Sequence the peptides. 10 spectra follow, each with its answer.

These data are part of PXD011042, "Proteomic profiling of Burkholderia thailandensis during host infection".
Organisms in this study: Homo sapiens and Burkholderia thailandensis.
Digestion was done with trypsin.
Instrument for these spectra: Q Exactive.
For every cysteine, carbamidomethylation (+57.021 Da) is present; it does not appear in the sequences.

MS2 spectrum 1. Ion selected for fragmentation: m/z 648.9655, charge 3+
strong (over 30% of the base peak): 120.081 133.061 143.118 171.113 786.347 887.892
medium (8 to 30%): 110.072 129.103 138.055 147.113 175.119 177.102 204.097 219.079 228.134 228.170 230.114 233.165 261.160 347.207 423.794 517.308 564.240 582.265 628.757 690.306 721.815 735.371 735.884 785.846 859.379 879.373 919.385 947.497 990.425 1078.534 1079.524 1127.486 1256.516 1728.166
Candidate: AVGFGASVEHANDDNNATR
Match probability: 99%
Mods: none; Cleavages seen: 11 of 18; Precursor neutral mass: 1943.875 Da
Fragment ions: 110.072: immonium H, 120.081: immonium F, 143.118: a2, 171.113: b2, 175.119: y1, 228.134: b3, 347.207: y3, 564.240: y10++, 628.757: y11++, 690.306: y6, 721.815: y13++, 785.846: y15++, 786.347: y15++ isotope, 859.379: y16++, 879.373: y17-NH3++, 887.892: y17++, 919.385: y8, 990.425: y9, 1127.486: y10, 1256.516: y11

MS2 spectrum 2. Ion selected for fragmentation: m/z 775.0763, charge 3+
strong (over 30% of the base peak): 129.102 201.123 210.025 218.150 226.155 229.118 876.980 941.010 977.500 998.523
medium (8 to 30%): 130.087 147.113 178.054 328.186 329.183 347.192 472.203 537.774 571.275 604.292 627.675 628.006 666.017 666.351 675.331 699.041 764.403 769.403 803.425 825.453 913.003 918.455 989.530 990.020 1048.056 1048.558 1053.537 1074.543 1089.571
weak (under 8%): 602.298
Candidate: DLVDGAPKPVKEGVDKAAADEAK
Match probability: 99%
Mods: none; Cleavages seen: 15 of 22; Precursor neutral mass: 2322.207 Da
Fragment ions: 129.102: y1-H2O, 130.087: y1-NH3, 147.113: y1, 201.123: a2, 218.150: y2, 226.155: int PK, 229.118: b2, 328.186: b3, 329.183: y3-H2O, 347.192: y3, 537.774: y11++, 571.275: b6, 602.298: y12++, 604.292: y6, 666.017: y20+++, 666.351: y13++, 675.331: y7, 699.041: y21+++, 764.403: y15++, 769.403: p-NH3+++, 803.425: y8, 876.980: y17++, 918.455: y9, 941.010: y19++, 990.020: y20-NH3++, 998.523: y20++, 1048.056: y21++, 1048.558: y21++ isotope, 1053.537: b21++, 1074.543: y11

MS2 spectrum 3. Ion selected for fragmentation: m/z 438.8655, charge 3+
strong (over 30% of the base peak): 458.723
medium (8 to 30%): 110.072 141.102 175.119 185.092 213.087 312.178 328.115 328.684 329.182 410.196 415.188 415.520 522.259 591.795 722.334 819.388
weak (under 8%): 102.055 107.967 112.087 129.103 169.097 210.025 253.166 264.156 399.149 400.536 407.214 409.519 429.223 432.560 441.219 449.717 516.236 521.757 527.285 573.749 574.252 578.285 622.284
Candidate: APDDPPGSHEHR
Match probability: 99%
Mods: none; Cleavages seen: 10 of 11; Precursor neutral mass: 1313.575 Da
Fragment ions: 102.055: immonium E, 110.072: immonium H, 112.087: immonium R-NH3, 141.102: a2, 169.097: b2, 175.119: y1, 185.092: int PD-CO, 213.087: int PD, 312.178: y2, 328.115: int PDD, 399.149: b4, 410.196: y7++, 415.188: y11+++, 415.520: y11+++ isotope, 441.219: y3, 449.717: y8-H2O++, 458.723: y8++, 516.236: y9++, 573.749: y10++, 574.252: y10++ isotope, 578.285: y4, 722.334: y6, 819.388: y7

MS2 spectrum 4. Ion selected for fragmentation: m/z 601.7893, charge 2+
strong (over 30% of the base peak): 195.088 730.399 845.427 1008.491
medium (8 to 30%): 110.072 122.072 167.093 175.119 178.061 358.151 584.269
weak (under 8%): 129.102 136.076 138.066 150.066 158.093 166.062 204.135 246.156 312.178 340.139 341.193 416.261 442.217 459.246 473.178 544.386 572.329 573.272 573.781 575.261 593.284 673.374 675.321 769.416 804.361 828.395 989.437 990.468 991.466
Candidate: GHYDGTIFHR
Match probability: 99%
Mods: none; Cleavages seen: 9 of 9; Precursor neutral mass: 1201.564 Da
Fragment ions: 110.072: immonium H, 136.076: immonium Y, 158.093: y1-NH3, 167.093: a2, 175.119: y1, 195.088: b2, 312.178: y2, 340.139: b3-H2O, 358.151: b3, 442.217: y3-NH3, 459.246: y3, 473.178: b4, 572.329: y4, 573.272: y9++, 673.374: y5, 730.399: y6, 828.395: y7-NH3, 845.427: y7, 991.466: y8-NH3, 1008.491: y8

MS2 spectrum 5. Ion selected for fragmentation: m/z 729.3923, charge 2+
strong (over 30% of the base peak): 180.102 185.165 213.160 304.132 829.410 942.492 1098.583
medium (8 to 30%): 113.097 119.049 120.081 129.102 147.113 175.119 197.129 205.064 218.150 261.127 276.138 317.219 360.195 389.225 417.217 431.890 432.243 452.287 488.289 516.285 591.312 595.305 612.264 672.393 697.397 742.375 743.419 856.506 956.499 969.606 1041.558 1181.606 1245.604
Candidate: VLM[Oxidation]GVISFYDVAK
Match probability: 99%
Mods: oxidation on M3; Cleavages seen: 11 of 12; Precursor neutral mass: 1456.770 Da
Fragment ions: 120.081: immonium F, 129.102: y1-H2O, 147.113: y1, 185.165: a2, 205.064: int M[Oxidation]G, 213.160: b2, 218.150: y2, 261.127: int LM[Oxidation], 304.132: int M[Oxidation]GV, 317.219: y3, 360.195: b3, 417.217: b4, 432.243: y4, 452.287: b5-CH4SO, 488.289: a5, 516.285: b5, 595.305: y5, 742.375: y6, 829.410: y7, 942.492: y8, 1041.558: y9, 1098.583: y10

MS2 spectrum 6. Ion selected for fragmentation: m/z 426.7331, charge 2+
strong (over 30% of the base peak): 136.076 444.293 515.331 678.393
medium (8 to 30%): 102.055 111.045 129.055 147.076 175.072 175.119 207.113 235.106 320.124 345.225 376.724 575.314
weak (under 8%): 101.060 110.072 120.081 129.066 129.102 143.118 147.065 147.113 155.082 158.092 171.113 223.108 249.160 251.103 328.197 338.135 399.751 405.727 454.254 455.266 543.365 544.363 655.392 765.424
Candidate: SSYAVGLR
Match probability: 99%
Mods: none; Cleavages seen: 6 of 7; Precursor neutral mass: 851.452 Da
Fragment ions: 136.076: immonium Y, 143.118: int AV-CO, 147.076: a2, 158.092: y1-NH3, 171.113: int AV, 175.072: b2, 175.119: y1, 207.113: int YA-CO, 223.108: int SY-CO, 235.106: int YA, 251.103: int SY, 320.124: b3-H2O, 328.197: y3-NH3, 338.135: b3, 345.225: y3, 444.293: y4, 515.331: y5, 678.393: y6, 765.424: y7

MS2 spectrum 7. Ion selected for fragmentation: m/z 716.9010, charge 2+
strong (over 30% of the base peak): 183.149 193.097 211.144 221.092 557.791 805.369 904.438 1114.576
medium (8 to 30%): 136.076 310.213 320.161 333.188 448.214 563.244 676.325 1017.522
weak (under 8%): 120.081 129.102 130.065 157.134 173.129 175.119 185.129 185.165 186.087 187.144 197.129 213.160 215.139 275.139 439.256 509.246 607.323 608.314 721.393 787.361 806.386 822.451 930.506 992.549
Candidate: ALANAGLTLVYGGGR
Match probability: 90%
Mods: none; Cleavages seen: 7 of 14; Precursor neutral mass: 1431.787 Da
Fragment ions: 136.076: immonium Y, 157.134: a2, 175.119: y1, 185.129: b2, 509.246: y5, 608.314: y6, 721.393: y7, 822.451: y8, 992.549: y10

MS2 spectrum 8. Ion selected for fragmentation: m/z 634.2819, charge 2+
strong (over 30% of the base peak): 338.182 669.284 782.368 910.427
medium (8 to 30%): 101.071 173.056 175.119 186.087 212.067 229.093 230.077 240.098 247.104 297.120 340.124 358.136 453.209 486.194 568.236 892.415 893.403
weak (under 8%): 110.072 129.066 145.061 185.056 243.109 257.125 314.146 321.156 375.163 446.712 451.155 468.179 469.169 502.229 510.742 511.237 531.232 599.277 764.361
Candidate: DGGQQLTDDYR
Match probability: 99%
Mods: none; Cleavages seen: 9 of 10; Precursor neutral mass: 1266.549 Da
Fragment ions: 101.071: immonium Q, 145.061: a2, 173.056: b2, 175.119: y1, 186.087: int GQ, 212.067: b3-H2O, 230.077: b3, 243.109: int GGQ, 257.125: int QQ, 314.146: int GQQ, 321.156: y2-NH3, 338.182: y2, 340.124: b4-H2O, 358.136: b4, 446.712: y7-H2O++, 453.209: y3, 468.179: b5-H2O, 469.169: b5-NH3, 486.194: b5, 510.742: y8-H2O++, 511.237: y8-NH3++, 568.236: y4, 599.277: b6, 669.284: y5, 764.361: y6-H2O, 782.368: y6, 892.415: y7-H2O, 893.403: y7-NH3, 910.427: y7

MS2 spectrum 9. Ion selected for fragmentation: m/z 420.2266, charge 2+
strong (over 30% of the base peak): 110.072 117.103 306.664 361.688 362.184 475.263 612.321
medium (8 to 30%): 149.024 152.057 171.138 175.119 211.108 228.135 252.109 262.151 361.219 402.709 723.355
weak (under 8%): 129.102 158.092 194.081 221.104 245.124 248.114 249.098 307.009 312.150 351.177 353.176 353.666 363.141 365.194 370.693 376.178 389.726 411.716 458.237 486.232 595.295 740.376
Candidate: VQHNVSR
Match probability: 99%
Mods: none; Cleavages seen: 6 of 6; Precursor neutral mass: 838.439 Da
Fragment ions: 110.072: immonium H, 158.092: y1-NH3, 175.119: y1, 211.108: b2-NH3, 228.135: b2, 245.124: y2-NH3, 252.109: int HN, 262.151: y2, 306.664: y5++, 351.177: int HNV, 361.219: y3, 361.688: y6-H2O++, 362.184: y6-NH3++, 365.194: b3, 370.693: y6++, 411.716: p-NH3++, 458.237: y4-NH3, 475.263: y4, 595.295: y5-NH3, 612.321: y5, 723.355: y6-NH3, 740.376: y6

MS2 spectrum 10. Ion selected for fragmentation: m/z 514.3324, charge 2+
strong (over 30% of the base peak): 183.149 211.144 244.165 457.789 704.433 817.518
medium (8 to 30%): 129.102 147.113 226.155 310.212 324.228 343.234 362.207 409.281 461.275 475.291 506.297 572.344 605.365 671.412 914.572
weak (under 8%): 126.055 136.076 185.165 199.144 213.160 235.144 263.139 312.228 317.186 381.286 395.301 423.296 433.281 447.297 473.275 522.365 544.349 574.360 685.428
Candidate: LPIVVYVPK
Match probability: 99%
Mods: none; Cleavages seen: 8 of 8; Precursor neutral mass: 1026.650 Da
Fragment ions: 129.102: y1-H2O, 136.076: immonium Y, 147.113: y1, 183.149: a2, 185.165: int IV-CO, 199.144: int VV, 211.144: b2, 213.160: int IV, 226.155: y2-H2O, 235.144: int VY-CO, 244.165: y2, 263.139: int VY, 310.212: int PIV, 312.228: int IVV, 324.228: b3, 343.234: y3, 362.207: int VVY, 395.301: a4, 409.281: int PIVV, 423.296: b4, 457.789: y8++, 461.275: int VVYV, 475.291: int IVVY, 506.297: y4, 522.365: b5, 572.344: int PIVVY, 605.365: y5, 671.412: int PIVVYV, 685.428: b6, 704.433: y6, 817.518: y7, 914.572: y8